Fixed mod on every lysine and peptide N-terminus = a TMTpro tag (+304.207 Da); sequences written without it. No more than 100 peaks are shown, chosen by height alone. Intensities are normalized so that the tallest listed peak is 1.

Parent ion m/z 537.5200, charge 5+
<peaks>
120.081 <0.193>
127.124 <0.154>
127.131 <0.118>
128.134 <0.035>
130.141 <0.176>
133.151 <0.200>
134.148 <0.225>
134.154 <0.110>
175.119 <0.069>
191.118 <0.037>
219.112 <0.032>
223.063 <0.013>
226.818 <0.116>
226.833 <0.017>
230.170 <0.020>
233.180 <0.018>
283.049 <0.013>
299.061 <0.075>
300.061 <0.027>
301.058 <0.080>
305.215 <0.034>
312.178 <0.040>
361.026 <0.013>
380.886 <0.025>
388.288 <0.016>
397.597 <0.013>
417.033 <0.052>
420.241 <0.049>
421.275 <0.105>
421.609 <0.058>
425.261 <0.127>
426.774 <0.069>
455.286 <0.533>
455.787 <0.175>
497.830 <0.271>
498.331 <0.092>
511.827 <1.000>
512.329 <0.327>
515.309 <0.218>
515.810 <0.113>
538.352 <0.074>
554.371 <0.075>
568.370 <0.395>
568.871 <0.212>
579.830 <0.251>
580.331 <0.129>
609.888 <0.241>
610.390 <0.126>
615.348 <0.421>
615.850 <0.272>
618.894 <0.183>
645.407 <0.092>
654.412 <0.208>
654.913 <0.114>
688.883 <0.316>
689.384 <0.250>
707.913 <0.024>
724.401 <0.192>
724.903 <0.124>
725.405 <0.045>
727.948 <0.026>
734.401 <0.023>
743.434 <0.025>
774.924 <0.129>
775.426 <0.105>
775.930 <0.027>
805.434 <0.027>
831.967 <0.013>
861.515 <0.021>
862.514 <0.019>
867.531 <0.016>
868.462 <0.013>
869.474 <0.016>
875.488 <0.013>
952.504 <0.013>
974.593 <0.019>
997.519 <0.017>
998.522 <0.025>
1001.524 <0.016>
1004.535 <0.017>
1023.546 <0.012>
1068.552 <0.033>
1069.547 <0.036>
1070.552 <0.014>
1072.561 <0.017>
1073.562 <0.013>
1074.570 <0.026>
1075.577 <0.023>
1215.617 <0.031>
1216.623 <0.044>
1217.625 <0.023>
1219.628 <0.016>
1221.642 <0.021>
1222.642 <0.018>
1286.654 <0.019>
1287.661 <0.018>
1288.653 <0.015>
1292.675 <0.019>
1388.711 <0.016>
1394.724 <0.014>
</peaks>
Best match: DKGLLTAFAEGKDIHR
Assignment confidence: confident
Runners-up: nothing close
Molecular formula: C102[13C]21H202N26[15N]6O33; Calculated mass: 2682.5639 Da; Mass error: -0.1 ppm; Intensity explained: 81%; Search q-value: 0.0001; Precursor neutral mass: 2682.564 Da
Peaks accounted for:
120.081	imm F
127.124	reporter
127.131	reporter
128.134	reporter
130.141	reporter
133.151	reporter
134.148	reporter
134.154	reporter
175.119	y1
191.118	int(AF-CO)
219.112	int(AF)
305.215	cleaved tag
312.178	y2
420.241	b1
425.261	y3
426.774	b2^2+
455.286	b3^2+
455.787	b3^2+ isotope
511.827	b4^2+
512.329	b4^2+ isotope
515.309	y6^2+
515.810	y6^2+ isotope
568.370	b5^2+
568.871	b5^2+ isotope
579.830	y7^2+
580.331	y7^2+ isotope
609.888	b6-H2O^2+
610.390	b6-H2O^2+ isotope
615.348	y8^2+
615.850	y8^2+ isotope
618.894	b6^2+
645.407	b7-H2O^2+
654.412	b7^2+
654.913	b7^2+ isotope
688.883	y9^2+
689.384	y9^2+ isotope
724.401	y10^2+
724.903	y10^2+ isotope
725.405	y10^2+ 2nd isotope
727.948	b8^2+
734.401	int(EGKD)
774.924	y11^2+
775.426	y11^2+ isotope
775.930	y11^2+ 2nd isotope

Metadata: The enzyme used for digestion was trypsin. Run on Orbitrap Fusion Lumos.